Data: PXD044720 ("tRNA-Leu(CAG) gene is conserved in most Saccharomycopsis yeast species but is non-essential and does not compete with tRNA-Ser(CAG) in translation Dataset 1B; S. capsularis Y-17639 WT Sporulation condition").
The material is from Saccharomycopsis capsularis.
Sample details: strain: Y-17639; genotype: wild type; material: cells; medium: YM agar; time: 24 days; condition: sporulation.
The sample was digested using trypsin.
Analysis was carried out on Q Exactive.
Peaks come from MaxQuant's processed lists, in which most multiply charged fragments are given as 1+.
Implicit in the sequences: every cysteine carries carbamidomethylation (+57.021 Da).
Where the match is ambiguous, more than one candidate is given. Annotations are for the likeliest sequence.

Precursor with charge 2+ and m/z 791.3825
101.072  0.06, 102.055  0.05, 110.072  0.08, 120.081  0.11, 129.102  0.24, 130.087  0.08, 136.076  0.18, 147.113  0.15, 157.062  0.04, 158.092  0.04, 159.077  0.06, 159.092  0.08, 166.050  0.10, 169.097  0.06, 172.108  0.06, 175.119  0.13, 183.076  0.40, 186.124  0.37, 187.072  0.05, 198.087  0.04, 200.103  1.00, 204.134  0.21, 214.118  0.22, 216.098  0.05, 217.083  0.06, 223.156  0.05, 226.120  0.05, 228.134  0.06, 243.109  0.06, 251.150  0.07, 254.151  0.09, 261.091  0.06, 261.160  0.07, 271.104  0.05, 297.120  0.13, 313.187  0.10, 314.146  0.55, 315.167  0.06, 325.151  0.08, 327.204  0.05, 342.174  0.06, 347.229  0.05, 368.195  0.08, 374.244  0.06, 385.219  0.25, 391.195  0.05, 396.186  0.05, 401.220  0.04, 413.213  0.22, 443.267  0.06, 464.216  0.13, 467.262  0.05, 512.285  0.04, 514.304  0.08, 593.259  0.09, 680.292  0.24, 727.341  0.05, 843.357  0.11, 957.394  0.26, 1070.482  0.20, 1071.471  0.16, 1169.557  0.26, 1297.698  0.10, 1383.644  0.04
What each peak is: 147.11 [y1]; 593.26 [y5]; 680.29 [y6]; 843.36 [y7]; 957.39 [y8]; 1070.48 [y9]; 1169.56 [y10]; 200.10 [b2]; 314.15 [b3]; 413.21 [b4]; 512.29 [b5]; 129.10 [y1-H2O]; 130.09 [y1-NH3]; 183.08 [b2-NH3]; 297.12 [b3-NH3]; 396.19 [b4-NH3]; 172.11 [a2]; 385.22 [a4]; 186.12 [internal-NV-CO]; 214.12 [internal-NV]; 228.13 [internal-LN]; 243.11 [internal-QN]; 261.09 [internal-ME]; 313.19 [internal-NVV]; 327.20 [internal-VLN]; 342.17 [internal-QNV]; 391.20 [internal-LNY]; 101.07 [immonium Q]; 102.06 [immonium E]; 136.08 [immonium Y]
Peptide call: AQNVVLNYSDMEAK
Chance of being right: 99%
Other candidates: n/a
Monoisotopic mass: 1580.7505 Da
Share of listed intensity explained: 69%
Bond coverage: 9 of 13
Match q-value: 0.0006
From protein: Ent3 protein (DASC09_011480, A0AAV5QI43)
Residues: 23-36